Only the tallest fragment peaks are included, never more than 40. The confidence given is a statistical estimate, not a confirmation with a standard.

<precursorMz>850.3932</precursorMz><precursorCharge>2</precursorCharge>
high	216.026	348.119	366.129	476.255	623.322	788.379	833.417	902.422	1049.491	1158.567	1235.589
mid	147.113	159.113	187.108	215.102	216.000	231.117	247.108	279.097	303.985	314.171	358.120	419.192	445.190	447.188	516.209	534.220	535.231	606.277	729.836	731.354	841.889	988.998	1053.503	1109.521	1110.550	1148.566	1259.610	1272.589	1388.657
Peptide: YDSVSVFNGPVSDDAK (99%)
PTMs: none | Intensity explained: 46% | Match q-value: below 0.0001 | Precursor neutral mass: 1698.772 Da | Order not shown by the fragments: Y1-D2, P10-V11, S12-A15
Assignments: y1 = 147.113, y5 = 535.231, y7 = 731.354, y8 = 788.379, y9 = 902.422, y10 = 1049.491, y11 = 1148.566, y12 = 1235.589, b2 = 279.097, b3 = 366.129, b3-H2O = 348.119, b4-H2O = 447.188, b5-H2O = 534.220, prec-NH3^2 = 841.889, internal SV-CO = 159.113, internal SV = 187.108

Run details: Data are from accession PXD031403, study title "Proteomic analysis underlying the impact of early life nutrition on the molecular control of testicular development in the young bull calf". Sample from Bos taurus. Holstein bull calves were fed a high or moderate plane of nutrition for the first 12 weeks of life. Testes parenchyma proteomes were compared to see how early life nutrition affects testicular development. Sample details: material: testes parenchyma. Proteins were cut into peptides with trypsin. Tandem mass spectra were obtained on Q Exactive by means of HCD fragmentation.